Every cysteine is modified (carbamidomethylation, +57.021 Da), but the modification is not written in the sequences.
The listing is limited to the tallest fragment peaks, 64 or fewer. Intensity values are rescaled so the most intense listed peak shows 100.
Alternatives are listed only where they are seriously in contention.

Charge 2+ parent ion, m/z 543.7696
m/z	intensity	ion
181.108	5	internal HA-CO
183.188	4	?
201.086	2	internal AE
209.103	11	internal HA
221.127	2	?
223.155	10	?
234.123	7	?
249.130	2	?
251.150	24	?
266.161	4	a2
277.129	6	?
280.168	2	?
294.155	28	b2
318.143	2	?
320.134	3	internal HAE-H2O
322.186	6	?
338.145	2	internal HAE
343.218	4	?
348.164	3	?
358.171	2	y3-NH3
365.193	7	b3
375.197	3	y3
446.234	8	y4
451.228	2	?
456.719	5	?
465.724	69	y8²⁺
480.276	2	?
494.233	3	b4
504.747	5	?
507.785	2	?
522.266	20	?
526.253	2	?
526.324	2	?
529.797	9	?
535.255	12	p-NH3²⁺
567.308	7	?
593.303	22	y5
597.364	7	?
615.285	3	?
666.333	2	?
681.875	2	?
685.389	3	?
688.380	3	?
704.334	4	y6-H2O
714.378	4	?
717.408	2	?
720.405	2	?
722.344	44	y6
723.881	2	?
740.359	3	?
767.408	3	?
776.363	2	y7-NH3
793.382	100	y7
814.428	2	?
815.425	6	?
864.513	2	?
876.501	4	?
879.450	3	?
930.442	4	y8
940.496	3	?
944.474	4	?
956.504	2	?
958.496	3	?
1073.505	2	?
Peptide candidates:
1. [+43.0058]-LHAEFAAER, very strong
Chemical formula: C47H71N15O15 | Measured neutral mass: 1085.525 Da | Residues the ladder does not order: A7-R9

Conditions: Sample source (organism): Homo sapiens. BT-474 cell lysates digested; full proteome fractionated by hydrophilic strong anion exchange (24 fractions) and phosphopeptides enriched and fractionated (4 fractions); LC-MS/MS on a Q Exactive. Sample conditions: strain: BT-474; material: cultured breast cancer cells; extract: full proteome, hydrophilic strong anion exchange fractionation; fraction: 12. Proteolytic enzyme: trypsin. Fragmentation type: HCD.